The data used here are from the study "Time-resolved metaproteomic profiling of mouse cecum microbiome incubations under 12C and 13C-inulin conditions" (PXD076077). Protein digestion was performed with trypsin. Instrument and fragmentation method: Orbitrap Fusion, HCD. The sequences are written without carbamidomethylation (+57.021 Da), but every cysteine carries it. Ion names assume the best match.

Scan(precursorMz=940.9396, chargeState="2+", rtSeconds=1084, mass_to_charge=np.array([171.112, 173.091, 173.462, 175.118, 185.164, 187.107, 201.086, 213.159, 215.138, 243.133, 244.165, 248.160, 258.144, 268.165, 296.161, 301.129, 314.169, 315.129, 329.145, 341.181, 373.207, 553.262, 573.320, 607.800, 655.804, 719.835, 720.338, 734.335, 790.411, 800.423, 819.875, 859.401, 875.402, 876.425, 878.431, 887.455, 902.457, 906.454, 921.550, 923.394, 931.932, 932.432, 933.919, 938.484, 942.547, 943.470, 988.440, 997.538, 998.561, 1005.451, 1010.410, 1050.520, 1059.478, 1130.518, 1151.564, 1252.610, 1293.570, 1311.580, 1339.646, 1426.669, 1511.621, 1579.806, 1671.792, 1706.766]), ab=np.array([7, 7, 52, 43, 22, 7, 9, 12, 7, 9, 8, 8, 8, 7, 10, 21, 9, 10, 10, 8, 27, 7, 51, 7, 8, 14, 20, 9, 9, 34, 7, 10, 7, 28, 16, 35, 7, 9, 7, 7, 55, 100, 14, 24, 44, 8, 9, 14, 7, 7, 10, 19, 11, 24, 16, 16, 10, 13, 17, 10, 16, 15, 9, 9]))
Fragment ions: y1 +R at 175.118 | y4 +QNR at 573.320 | y11++ at 655.804 | y12++ +Q at 719.835 | y14++ +AE at 819.875 | b2 +EL at 243.133 | b3 +A at 314.169 | b6 +EQY at 734.335 | b9 +AAE at 1005.451 | b15 at 1706.766 | y7-NH3 at 859.401 | y9-NH3 at 1059.478 | y10-NH3 at 1130.518 | y11-NH3 at 1293.570 | b3-H2O at 296.161 | b5-H2O at 553.262 | a2 at 215.138 | precursor-H2O++ at 931.932 | precursor-NH3++ at 932.432 | internal AE-CO at 173.091 | internal AE at 201.086 | internal AEQ at 329.145 | y12++ M+1 at 720.338
Matches: {"ELAEQYAAETSDQNRR": "99%"}
Modified residues: none
Elemental formula: C76H121N25O31
Monoisotopic mass: 1879.8660 Da
Precursor error: -0.7 ppm
Matched intensity: 42%
Bonds covered: 8 of 15
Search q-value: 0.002